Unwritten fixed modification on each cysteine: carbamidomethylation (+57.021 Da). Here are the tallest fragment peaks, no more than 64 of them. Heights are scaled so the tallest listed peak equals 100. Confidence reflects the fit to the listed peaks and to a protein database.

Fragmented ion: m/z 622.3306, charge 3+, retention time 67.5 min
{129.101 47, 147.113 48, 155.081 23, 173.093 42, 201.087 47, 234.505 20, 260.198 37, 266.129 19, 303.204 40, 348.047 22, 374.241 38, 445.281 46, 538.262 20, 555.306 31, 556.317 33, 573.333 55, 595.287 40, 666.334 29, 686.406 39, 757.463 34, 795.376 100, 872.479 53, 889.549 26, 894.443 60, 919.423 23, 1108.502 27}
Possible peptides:
1) AEVTHQEVVDAIQAAGVK, probability 99%
Elemental formula: C80H133N23O28
Theoretical neutral mass: 1863.9690 Da
Error: +0.5 ppm
Matched intensity: 73%
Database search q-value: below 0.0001
Protein match: Phenylalanine--tRNA ligase beta subunit (pheT, Q97S34)
Neutral mass: 1863.970 Da
Stretches of unproven order: A1-E2, V3-H5, G16-V17
Fragment matches: {"y1": 147.113, "y3": 303.204, "y4": 374.241, "y5": 445.281, "y6": 573.333, "y7": 686.406, "y8": 757.463, "y9": 872.479, "b2": 201.087, "b5": 538.262, "b6": 666.334, "b7": 795.376, "b8": 894.443, "y1-H2O": 129.101, "y6-NH3": 556.317, "a2": 173.093}

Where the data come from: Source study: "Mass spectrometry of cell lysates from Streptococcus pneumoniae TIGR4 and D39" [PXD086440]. The study's record names Streptococcus pneumoniae TIGR4 and Streptococcus pneumoniae D39. Recorded for this sample: strain: TIGR4; genotype: wild type; material: cell lysate; extract: size-exclusion fractions 4-5, >10 kDa, SDS-PAGE band. The sample was digested using trypsin. Which instrument? Q Exactive HF.